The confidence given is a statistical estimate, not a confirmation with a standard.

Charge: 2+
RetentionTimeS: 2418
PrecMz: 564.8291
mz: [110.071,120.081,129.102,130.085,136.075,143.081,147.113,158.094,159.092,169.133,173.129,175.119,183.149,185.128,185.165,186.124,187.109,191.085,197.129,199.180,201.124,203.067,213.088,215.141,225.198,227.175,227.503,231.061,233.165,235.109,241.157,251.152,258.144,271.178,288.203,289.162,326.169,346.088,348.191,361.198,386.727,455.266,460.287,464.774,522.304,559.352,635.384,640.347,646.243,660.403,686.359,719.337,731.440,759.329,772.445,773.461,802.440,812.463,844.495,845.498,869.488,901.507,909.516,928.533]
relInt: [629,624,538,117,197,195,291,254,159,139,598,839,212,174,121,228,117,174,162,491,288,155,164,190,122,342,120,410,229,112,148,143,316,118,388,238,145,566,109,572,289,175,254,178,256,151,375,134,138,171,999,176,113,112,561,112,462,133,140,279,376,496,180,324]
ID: SLGVHLSFIR, 0.99
Elemental formula: C52H85N15O13
Theoretical neutral mass: 1127.6451 Da
Bonds covered: 7 of 9
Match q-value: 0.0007
Measured neutral mass: 1127.644 Da
Residues whose order the peaks leave open: S1-L2, S7-F8
Peak annotations: Imm-H 110.071 | Imm-F 120.081 | y1-NH3 158.094 | a2 173.129 | y1 175.119 | b2 201.124 | b3 258.144 | y2-NH3 271.178 | y2 288.203 | LSF internal 348.191 | y6++ 386.727 | y8++ 464.774 | y4 522.304 | y5 635.384 | y6 772.445 | y8 928.533

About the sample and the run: The sample originates from Bos taurus. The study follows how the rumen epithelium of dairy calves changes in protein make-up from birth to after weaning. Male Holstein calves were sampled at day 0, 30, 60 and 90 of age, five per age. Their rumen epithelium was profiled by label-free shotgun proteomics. Sample details: strain: Holstein; material: rumen epithelium. Cleavage enzyme: trypsin. The instrument was Q Exactive HF, and the fragmentation method was HCD.